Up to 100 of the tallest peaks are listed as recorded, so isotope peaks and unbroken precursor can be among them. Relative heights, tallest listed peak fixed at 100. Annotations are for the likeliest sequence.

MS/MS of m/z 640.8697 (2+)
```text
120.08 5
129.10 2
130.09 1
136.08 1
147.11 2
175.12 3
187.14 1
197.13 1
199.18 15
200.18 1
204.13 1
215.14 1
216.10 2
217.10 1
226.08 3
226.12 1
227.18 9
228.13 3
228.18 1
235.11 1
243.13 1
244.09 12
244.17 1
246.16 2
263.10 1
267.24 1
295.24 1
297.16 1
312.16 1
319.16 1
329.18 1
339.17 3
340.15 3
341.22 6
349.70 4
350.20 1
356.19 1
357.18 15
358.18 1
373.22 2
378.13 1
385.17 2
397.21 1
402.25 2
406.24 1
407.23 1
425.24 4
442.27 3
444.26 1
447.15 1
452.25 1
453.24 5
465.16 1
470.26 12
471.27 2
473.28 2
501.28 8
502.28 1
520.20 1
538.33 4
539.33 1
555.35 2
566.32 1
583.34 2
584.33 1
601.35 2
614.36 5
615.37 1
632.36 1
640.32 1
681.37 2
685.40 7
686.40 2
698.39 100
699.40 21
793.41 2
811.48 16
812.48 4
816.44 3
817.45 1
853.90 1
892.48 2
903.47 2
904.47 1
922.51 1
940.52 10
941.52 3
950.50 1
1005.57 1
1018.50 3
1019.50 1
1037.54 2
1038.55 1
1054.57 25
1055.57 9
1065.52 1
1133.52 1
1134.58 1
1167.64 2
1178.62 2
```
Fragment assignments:
ion	m/z
y1 +R	175.12
y2 +A	246.16
y4 +GV	402.25
y5 +A	473.28
y6 +Q	601.35
y7 +P	698.39
y7++	349.70
y8 +L	811.48
y8++	406.24
y9 +E	940.52
y10 +N	1054.57
y11 +L	1167.64
y11++	584.33
b2 +LL	227.18
b3 +N	341.22
b4 +E	470.26
b5 +L	583.34
y7-NH3	681.37
y9-H2O	922.51
y10-NH3	1037.54
b4-H2O	452.25
b4-NH3	453.24
b5-NH3	566.32
a2	199.18
a4	442.27
a5	555.35
parent-NH3++	632.36
int(EL-CO)	215.14
int(NE-CO)	216.10
int(NE-H2O)	226.08
int(PQ)	226.12
int(LN)	228.13
int(EL)	243.13
int(NE)	244.09
int(PQA)	297.16
int(LNE-H2O)	339.17
int(LNE)	357.18
a2 isotope	200.18
int(NE-CO) isotope	217.10
b2 isotope	228.18
y7++ isotope	350.20
int(LNE) isotope	358.18
b4 isotope	471.27
y7 isotope	699.40
y8 isotope	812.48
y9 isotope	941.52
y10-NH3 isotope	1038.55
y10 isotope	1055.57
Proposed peptide: LLNELPQAGVAR
Estimated confidence: confident, 99%
Mods: none; Elemental formula: C56H97N17O17; Theoretical neutral mass: 1279.7248 Da; Cleavages seen: 10 of 11; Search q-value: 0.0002; Protein: NAD(P)-binding domain-containing protein (VC_A1054, Q9KKP8); Protein positions: 88-99; Species: Vibrio cholerae; Precursor neutral mass: 1279.725 Da; Residues whose order the peaks leave open: G9-V10
Probably co-isolated: FDDSMALGAPTR (2+), giving b2 263.10, y3 373.22, b3 378.13, y4 444.26, b4 465.16, y5 501.28, y6 614.36, y7 685.40, y8 816.44, y9 903.47, y10 1018.50

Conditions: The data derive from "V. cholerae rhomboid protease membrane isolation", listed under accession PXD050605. The sample was taken from Vibrio cholerae O1 biovar El Tor str. N16961. Sample details: strain: N16961; material: membrane fraction; fraction: gel band 10. The peptides result from digestion with trypsin. Instrument = Orbitrap Fusion Lumos.